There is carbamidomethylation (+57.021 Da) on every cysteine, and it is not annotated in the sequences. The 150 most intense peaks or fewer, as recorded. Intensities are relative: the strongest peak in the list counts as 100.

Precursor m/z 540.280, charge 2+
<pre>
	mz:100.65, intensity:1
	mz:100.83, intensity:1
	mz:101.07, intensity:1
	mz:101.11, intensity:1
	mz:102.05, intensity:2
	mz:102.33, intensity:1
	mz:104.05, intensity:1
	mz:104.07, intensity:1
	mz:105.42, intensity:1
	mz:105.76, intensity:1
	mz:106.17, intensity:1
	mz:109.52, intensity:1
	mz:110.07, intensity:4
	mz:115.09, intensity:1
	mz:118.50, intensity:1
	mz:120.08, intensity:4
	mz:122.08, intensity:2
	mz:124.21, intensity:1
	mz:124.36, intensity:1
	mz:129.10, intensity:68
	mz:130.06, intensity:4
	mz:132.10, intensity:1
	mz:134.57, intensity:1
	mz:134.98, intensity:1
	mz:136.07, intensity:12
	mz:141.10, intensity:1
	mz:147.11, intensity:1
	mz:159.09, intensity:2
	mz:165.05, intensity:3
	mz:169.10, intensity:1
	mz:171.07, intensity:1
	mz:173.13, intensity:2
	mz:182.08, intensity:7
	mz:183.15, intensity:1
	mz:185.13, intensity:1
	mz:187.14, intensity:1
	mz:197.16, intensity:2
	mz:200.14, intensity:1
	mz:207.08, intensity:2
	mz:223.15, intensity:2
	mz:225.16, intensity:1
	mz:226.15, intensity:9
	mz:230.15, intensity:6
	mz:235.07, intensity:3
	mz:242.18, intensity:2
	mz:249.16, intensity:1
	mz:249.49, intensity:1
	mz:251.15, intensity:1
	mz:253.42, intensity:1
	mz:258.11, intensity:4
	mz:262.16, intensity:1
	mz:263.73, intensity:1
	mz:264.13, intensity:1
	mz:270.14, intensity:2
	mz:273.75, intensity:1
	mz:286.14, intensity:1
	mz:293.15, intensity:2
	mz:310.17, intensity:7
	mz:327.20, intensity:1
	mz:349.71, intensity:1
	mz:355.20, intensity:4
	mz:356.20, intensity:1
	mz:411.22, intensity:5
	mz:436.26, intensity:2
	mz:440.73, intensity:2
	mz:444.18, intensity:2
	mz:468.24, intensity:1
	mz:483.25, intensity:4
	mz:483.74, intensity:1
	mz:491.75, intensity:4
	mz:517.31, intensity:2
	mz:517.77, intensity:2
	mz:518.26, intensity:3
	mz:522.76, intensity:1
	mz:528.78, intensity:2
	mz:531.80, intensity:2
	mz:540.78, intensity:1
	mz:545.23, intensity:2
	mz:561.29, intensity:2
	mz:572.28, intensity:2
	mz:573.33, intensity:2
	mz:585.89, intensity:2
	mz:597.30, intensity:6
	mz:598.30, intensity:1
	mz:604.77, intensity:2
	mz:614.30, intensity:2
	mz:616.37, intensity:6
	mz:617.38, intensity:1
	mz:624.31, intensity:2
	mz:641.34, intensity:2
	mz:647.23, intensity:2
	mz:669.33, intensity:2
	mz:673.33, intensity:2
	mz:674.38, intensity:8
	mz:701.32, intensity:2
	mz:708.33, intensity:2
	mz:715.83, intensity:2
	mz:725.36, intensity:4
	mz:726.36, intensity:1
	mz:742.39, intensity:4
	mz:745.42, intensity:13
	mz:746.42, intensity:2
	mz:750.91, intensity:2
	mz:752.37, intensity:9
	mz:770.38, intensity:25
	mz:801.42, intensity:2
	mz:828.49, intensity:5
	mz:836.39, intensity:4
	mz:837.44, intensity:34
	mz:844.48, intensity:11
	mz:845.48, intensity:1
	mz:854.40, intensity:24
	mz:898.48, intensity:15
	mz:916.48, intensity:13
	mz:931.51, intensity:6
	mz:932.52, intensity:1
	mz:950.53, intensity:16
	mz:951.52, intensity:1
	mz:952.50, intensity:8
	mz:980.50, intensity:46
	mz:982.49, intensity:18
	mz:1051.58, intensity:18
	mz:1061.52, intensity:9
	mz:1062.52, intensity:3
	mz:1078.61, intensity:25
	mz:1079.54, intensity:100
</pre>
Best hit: PKEQWTKY, very high, 99%
Mods: none; Theoretical neutral mass: 1078.5447 Da; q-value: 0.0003; From protein: Cytochrome b-c1 complex subunit 7 (UQCRB, P14927); Location: 77-84
Peak labels:
precursor 1079.54
b6 770.38
y6 854.40
y7 982.49
b7 898.48
immonium Y 136.07
b6-H2O 752.37
b2 226.15
y2 310.17
y1 182.08
y4 597.30
y3 411.22
b4 483.25
y7++ 491.75
y6-H2O 836.39
b3 355.20
a6 742.39
y5 725.36
b5 669.33
a5 641.34
internal EQWT 545.23
immonium W 159.09
b7-H2O++ 440.73
internal EQW 444.18
y5-NH3 708.33
internal KEQW 572.28
y2-NH3 293.15
immonium E 102.05
a3 327.20
y5 iso1 726.36
immonium K 101.11
b3 iso1 356.20
y4 iso1 598.30
immonium Q 101.07

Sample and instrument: Sample conditions: organism: Homo sapiens infected with Mycobacterium bovis BCG; strain: THP-1; material: macrophage-like cells (PMA-differentiated); treatment: infection with BCG-GFP; extract: HLA class I-bound peptides (W6/32 immunoprecipitation); fraction: pooled odd HPLC fractions. A protease was not used on the sample before the peptides were measured. The mass spectrometer used for acquisition was Orbitrap Fusion Lumos.